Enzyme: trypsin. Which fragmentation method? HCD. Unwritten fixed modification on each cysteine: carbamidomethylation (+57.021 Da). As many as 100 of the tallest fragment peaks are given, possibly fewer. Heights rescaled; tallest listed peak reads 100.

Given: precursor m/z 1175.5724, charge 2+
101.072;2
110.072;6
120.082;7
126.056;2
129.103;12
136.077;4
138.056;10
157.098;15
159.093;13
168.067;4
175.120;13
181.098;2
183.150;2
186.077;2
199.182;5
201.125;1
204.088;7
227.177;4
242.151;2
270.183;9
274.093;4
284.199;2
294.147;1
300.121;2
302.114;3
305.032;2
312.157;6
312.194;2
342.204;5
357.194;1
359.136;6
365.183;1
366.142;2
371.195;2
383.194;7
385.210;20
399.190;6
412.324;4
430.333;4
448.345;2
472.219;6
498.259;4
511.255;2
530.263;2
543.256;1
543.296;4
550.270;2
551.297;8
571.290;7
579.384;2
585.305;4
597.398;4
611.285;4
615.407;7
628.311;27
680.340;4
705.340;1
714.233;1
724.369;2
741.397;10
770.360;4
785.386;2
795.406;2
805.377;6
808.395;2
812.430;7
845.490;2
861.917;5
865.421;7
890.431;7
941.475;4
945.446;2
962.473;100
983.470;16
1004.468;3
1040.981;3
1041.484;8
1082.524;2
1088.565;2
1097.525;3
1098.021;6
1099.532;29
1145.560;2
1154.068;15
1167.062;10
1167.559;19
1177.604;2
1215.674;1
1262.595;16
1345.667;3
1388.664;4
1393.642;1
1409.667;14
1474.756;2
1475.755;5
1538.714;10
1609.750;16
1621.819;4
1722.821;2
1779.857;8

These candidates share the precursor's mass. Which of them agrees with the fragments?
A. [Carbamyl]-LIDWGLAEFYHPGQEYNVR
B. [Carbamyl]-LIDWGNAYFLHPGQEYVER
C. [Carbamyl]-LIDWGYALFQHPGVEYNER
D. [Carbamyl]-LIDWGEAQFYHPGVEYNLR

Chosen: A ([Carbamyl]-LIDWGLAEFYHPGQEYNVR). For the b and y ions, the match counts are 30 for A, 13 for B, 13 for C and 13 for D.

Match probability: 99%
Ion assignments:
101.07: imm(Q)
110.07: imm(H)
120.08: imm(F)
129.10: a1
136.08: imm(Y)
157.10: b1
159.09: imm(W)
175.12: y1
242.15: internal-GLA
270.18: b2
302.11: internal-DW
357.19: internal-WGL
359.14: internal-DWG
371.20: internal-GLAE
385.21: b3
472.22: internal-IDWG
543.30: a4
550.27: y9(2+)
551.30: y4
571.29: b4
628.31: b5
680.34: y5
705.34: y11(2+)
741.40: b6
805.38: y13(2+)
808.40: y6
812.43: b7
861.92: y14(2+)
865.42: y7
890.43: y15(2+)
941.48: b8
945.45: y8-NH3
962.47: y8
983.47: y16(2+)
1040.98: y17(2+)
1041.48: y17(2+) M+1
1097.53: y18(2+)
1098.02: y18(2+) M+1
1099.53: y9
1167.06: p-NH3(2+)
1167.56: p-NH3(2+) M+1
1262.60: y10
1388.66: b11
1409.67: y11
1538.71: y12
1609.75: y13
1722.82: y14
1779.86: y15